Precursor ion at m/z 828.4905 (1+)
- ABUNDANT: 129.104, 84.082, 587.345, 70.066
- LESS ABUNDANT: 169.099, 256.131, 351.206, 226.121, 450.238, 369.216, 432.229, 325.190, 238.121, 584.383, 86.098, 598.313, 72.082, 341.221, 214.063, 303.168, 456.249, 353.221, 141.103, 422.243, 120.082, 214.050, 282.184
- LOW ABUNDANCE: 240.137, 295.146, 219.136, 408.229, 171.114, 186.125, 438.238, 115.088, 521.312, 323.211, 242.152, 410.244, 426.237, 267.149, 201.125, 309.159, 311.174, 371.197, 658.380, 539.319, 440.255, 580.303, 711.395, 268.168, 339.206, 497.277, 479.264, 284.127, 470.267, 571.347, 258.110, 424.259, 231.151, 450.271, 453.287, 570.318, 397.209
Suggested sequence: VAAPASLSL
Assignment confidence: 0.50
Next best: GLAPSATLV (0.40)
Explained peaks for the first candidate: 70.07 immonium P; 72.08 immonium V; 86.10 immonium L/I; 171.11 b2; 201.13 y2-H2O; 219.14 y2; 242.15 b3; 339.21 b4; 410.24 b5; 479.26 b6-H2O; 497.28 b6; 587.35 y6; 658.38 y7

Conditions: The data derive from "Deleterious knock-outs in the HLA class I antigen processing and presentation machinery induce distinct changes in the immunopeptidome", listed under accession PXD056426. Material from Homo sapiens was analysed. Recorded for this sample: strain: HAP1; material: cultured cells; extract: HLA class I immunopeptides (W6/32 immunoprecipitation). Enzyme: none (no digestion step). The spectra come from Q Exactive HF, and fragmentation was by HCD.